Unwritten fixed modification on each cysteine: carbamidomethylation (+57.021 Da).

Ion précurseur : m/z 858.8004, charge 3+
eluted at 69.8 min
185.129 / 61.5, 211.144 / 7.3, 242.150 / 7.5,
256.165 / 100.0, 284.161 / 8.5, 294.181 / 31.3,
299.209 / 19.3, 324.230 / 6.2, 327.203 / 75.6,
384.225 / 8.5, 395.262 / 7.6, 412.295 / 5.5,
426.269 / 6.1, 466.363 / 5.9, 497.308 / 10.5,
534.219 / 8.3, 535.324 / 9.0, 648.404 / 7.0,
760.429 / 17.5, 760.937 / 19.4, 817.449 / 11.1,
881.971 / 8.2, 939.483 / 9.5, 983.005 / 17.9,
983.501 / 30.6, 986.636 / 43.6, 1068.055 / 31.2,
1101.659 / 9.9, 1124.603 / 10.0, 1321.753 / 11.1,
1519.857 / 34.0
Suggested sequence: AIAALGLSDENPTGYDPLKLGAIFK
Confidence: very high
Modified residues: none; Molecular formula: C118H188N28O36; Calculated monoisotopic mass: 2573.3741 Da; Backbone bonds with an ion: 16 of 24; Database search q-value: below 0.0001; Protein: Polyribonucleotide nucleotidyltransferase (pnp, B8GWZ0); Taxon: Caulobacter vibrioides; Precursor neutral mass: 2573.379 Da; Order not shown by the fragments: A1-I2, P12-T13, G14-Y15, P17-K19, G21-I23, F24-K25
Ions assigned: y2+ 294.181; y5+ 535.324; y6+ 648.404; y9+ 986.636; y10+ 1101.659; y12+ 1321.753; y14+ 1519.857; y14++ 760.429; y15++ 817.449; y16++ 881.971; y17++ 939.483; y18++ 983.005; y20++ 1068.055; y21++ 1124.603; b2+ 185.129; b3+ 256.165; b4+ 327.203; b6+ 497.308; a4+ 299.209; int. PL 211.144; int. ALG 242.150; int. LKLG 412.295; int. PTGYD 534.219; y14++ isotope 760.937; y18++ isotope 983.501

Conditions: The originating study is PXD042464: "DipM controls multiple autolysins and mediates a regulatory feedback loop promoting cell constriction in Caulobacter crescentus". The sample under study is from Caulobacter vibrioides. Sample conditions: strain: NA1000 derivative; material: cells; extract: anti-FLAG co-immunoprecipitation after formaldehyde crosslinking. The proteins had been digested by trypsin. Instrument: Q Exactive Plus (fragmentation by HCD).